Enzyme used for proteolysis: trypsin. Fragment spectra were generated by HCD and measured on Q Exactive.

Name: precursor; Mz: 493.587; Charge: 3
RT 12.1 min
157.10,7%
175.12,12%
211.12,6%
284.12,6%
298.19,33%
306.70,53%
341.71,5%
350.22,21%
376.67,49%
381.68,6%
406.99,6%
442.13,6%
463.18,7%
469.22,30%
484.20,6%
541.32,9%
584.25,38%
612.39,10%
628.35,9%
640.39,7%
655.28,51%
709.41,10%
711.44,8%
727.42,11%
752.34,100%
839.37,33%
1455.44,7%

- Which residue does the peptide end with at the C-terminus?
  Arginine, i.e. R.

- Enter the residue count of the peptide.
  Length: 13 residues.

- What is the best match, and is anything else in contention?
    ARKQGVSPADMYR (confident)

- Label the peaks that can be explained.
  int(GV) 157.10; y1 175.12; b2-17 211.12; int(PAD) 284.12; y6(2+) 376.67; y3 469.22; b5 541.32; y4 584.25; a6 612.39; b6 640.39; y5 655.28; b7-18 709.41; b7 727.42; y6 752.34; y7 839.37

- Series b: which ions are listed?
  b5, b6 and b7.

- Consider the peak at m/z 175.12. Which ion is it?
  m/z 175.12 is assigned as y1, that is, the last residue (R), charge 1+.

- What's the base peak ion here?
  At m/z 752.34: y6, corresponding to the last 6 residues (PADMYR), charge 1+.